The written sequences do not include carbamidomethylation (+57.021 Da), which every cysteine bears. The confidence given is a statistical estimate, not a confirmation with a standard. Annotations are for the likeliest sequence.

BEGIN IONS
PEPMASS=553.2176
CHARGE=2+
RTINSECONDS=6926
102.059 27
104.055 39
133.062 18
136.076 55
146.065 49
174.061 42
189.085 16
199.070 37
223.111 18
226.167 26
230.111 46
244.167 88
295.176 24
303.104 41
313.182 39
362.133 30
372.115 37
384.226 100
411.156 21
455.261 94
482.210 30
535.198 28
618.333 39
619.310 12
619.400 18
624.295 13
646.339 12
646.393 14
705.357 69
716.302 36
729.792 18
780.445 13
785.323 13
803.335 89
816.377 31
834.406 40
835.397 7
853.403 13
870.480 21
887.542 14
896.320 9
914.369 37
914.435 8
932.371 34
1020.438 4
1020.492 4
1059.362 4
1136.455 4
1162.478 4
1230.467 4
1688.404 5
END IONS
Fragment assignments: 244.167 = y2 +PK, 411.156 = y3 +S[Phospho], 482.210 = y4 +A, 716.302 = y6 +YA, 803.335 = y7 +S, 932.371 = y8 +E, 174.061 = b1 +[Acetyl]-M, 303.104 = b2 +E, 313.182 = y3-H3PO4, 384.226 = y4-H3PO4, 455.261 = y5-H3PO4, 618.333 = y6-H3PO4, 705.357 = y7-H3PO4, 785.323 = y7-H2O, 834.406 = y8-H3PO4, 914.369 = y8-H2O, 372.115 = b3-H2O, 146.065 = a1, 362.133 = a3, 104.055 = M immonium, 136.076 = Y immonium
Top candidate: [Acetyl]-MESYAAS[Phospho]PK (99%)
Calculated mass: 1104.4199 Da
Precursor mass error: +0.7 ppm
Share of listed intensity explained: 68%
Bond coverage: 6 of 8
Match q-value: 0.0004
Neutral mass: 1104.421 Da
Order taken from the database: Y4-A5, P8-K9

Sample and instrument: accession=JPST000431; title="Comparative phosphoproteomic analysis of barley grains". Sample conditions: organism: Hordeum vulgare; material: seed embryo; extract: phosphopeptide enrichment (HAMMOC). Digested with trypsin. Acquisition instrument: TripleTOF 5600.